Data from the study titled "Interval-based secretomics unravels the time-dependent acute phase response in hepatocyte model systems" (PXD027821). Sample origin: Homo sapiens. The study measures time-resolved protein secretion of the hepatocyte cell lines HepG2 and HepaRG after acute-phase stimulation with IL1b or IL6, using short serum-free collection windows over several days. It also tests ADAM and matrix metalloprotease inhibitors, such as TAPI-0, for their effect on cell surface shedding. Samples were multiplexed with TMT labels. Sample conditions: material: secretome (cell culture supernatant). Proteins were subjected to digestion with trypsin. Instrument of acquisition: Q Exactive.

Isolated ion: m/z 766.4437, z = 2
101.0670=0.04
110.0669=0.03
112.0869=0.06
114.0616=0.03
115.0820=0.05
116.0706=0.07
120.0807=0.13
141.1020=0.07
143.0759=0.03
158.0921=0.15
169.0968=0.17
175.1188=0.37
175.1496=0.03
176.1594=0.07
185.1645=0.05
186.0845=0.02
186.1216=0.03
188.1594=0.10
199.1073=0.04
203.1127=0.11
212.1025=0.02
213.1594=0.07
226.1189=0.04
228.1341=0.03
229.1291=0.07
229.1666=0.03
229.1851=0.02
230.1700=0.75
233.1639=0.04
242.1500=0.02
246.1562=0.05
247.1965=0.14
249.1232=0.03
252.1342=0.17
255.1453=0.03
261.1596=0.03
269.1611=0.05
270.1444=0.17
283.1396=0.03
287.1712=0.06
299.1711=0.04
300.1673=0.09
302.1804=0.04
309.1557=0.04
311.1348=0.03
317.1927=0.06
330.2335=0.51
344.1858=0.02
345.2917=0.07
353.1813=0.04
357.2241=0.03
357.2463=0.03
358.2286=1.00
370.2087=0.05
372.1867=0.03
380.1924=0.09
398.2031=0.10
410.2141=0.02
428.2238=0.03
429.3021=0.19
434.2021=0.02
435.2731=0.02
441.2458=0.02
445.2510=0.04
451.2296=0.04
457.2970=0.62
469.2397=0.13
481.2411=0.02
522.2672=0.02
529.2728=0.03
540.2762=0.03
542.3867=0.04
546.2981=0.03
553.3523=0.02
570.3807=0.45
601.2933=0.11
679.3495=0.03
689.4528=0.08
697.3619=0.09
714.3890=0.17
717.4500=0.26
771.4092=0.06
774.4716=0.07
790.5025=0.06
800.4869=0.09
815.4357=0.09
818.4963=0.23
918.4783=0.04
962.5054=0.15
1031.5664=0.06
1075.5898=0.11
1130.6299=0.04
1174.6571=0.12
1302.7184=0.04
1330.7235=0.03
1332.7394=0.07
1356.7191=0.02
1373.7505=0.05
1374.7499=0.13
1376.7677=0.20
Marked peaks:
175.1188 y1
246.1562 y2
317.1927 y3
445.2510 y4
546.2981 y5
714.3890 y7
815.4357 y8
962.5054 y9
1075.5898 y10
1174.6571 y11
358.2286 b1
457.2970 b2
570.3807 b3
717.4500 b4
818.4963 b5
158.0921 y1-NH3
229.1291 y2-NH3
300.1673 y3-NH3
428.2238 y4-NH3
529.2728 y5-NH3
697.3619 y7-NH3
553.3523 b3-NH3
800.4869 b5-H2O
330.2335 a1
429.3021 a2
542.3867 a3
689.4528 a4
790.5025 a5
141.1020 internal-PA-CO
169.0968 internal-PA
185.1645 internal-VL-CO
199.1073 internal-TP
213.1594 internal-VL
233.1639 internal-LF-CO
249.1232 internal-FT
252.1342 internal-TPA-H2O
261.1596 internal-LF
270.1444 internal-TPA
372.1867 internal-ATQA
398.2031 internal-PATQ
469.2397 internal-PATQA
540.2762 internal-PATQAA
112.0869 imm. R-NH3
120.0807 imm. F
230.1700 whole tag
Proposed sequence: [TMT6plex]-QVLFTPATQAAR, 99%
Molecular formula: C66[13C]4H115N18[15N]O19
Monoisotopic mass: 1530.8721 Da
Error: +0.5 ppm
Matched intensity: 73%
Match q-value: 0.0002
Source protein: E3 ubiquitin-protein ligase UBR4 (UBR4, Q5T4S7)
Species: Homo sapiens
Order not fixed by the main ion series: P6-A7